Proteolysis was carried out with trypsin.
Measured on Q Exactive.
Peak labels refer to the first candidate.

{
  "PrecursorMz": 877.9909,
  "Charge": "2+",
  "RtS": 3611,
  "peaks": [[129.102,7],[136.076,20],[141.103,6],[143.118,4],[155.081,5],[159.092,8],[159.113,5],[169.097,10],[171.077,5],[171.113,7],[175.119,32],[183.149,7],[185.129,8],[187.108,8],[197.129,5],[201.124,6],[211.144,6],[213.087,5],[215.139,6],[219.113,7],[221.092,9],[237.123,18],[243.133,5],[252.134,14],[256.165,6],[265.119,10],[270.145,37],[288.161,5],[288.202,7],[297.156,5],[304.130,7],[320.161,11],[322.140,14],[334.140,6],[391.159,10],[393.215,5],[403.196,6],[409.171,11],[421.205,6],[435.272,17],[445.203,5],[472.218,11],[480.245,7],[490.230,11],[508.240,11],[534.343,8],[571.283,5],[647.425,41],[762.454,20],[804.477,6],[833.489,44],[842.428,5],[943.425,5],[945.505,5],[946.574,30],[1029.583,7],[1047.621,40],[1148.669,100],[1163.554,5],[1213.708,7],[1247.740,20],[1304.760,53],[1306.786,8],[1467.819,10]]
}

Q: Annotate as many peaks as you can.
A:
- 175.119: y1
- 288.202: y2
- 435.272: y3
- 534.343: y4
- 647.425: y5
- 762.454: y6
- 833.489: y7
- 946.574: y8
- 1047.621: y9
- 1148.669: y10
- 1247.740: y11
- 1304.760: y12
- 1467.819: y13
- 187.108: b2
- 508.240: b5
- 169.097: b2-18
- 270.145: b3-18
- 490.230: b5-18
- 159.113: a2
- 480.245: a5
- 185.129: internal-LA
- 197.129: internal-TL-18
- 201.124: internal-VT
- 215.139: internal-TL
- 221.092: internal-YG
- 237.123: internal-TY-28
- 265.119: internal-TY
- 304.130: internal-TYG-18
- 320.161: internal-YGV
- 322.140: internal-TYG
- 409.171: internal-STYG
- 136.076: imm Y

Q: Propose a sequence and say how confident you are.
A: VSTYGVTTLADLVFLR, probability 99%

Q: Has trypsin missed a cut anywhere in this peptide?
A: There are none.

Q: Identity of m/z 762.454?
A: The peak at m/z 762.454 is the ion y6, which here means the last 6 residues (DLVFLR), charge 1+.

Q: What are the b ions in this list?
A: b2 and b5.

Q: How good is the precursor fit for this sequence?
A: The deviation from the calculated m/z of 877.9880 is +3.3 ppm.